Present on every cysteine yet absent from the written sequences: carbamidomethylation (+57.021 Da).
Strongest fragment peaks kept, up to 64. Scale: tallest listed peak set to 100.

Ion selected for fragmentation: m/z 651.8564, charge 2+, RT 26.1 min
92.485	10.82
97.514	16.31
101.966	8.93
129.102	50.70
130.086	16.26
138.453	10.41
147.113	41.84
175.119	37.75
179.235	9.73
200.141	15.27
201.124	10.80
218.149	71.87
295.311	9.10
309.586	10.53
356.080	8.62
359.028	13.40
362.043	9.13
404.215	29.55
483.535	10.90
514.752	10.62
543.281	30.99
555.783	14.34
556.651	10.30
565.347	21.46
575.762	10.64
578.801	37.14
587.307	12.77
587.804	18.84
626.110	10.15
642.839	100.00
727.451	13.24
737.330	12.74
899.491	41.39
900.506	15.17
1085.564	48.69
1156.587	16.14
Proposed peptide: LSIRKEGDGEAK - 0.90
Molecular formula: C54H95N17O20 | From protein: Succinyl-CoA:3-ketoacid coenzyme A transferase 1, mitochondrial (OXCT1, P55809) | Location: 282-293 | Measured neutral mass: 1301.698 Da | Order taken from the database: L1-S2, I3-E6, G7-D8, G9-E10
Marked peaks:
147.113 y1
218.149 y2
404.215 y4
201.124 b2
727.451 b6
899.491 b8
1085.564 b10
543.281 b10++
1156.587 b11
578.801 b11++
129.102 y1-H2O
130.086 y1-NH3
200.141 y2-H2O
642.839 precursor-H2O++

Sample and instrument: The study covers Homo sapiens and Mus musculus. Digestion was done with trypsin. Instrument used: Q Exactive.